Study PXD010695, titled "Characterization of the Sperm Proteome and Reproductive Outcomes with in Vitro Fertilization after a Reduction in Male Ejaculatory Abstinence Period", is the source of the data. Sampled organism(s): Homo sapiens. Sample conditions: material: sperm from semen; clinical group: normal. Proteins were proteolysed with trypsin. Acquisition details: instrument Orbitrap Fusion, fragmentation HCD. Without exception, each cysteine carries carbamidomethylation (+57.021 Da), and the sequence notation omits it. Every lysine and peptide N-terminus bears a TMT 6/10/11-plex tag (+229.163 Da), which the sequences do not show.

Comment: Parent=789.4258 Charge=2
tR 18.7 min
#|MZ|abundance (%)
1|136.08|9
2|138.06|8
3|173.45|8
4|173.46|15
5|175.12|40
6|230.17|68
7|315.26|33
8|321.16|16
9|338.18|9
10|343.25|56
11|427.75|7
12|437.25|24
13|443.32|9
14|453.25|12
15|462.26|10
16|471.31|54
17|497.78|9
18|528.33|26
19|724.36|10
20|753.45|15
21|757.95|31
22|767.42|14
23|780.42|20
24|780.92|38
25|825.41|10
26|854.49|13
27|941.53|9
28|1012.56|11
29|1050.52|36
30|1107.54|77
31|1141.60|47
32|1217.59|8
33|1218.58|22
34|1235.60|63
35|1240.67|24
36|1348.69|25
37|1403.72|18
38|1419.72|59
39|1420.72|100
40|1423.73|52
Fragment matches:
175.12	y1
338.18	y2
437.25	y3
724.36	y6
825.41	y7
1050.52	y9
1107.54	y10
1235.60	y11
343.25	b1
471.31	b2
528.33	b3
753.45	b5
854.49	b6
941.53	b7
1012.56	b8
1141.60	b9
1240.67	b10
321.16	y2-NH3
1217.59	y11-H2O
1218.58	y11-NH3
315.26	a1
443.32	a2
780.42	precursor-H2O(2+)
780.92	precursor-NH3(2+)
136.08	immonium Y
230.17	whole tag
Top hit: LQGPQTSAEVYR 99%
Modifications: only the fixed ones
Error: -2.6 ppm
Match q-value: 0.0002
Protein: Glycerol-3-phosphate dehydrogenase 1-like protein (GPD1L, Q8N335)
Taxon: Homo sapiens
Observed mass: 1576.837 Da
Residues whose order the peaks leave open: P4-Q5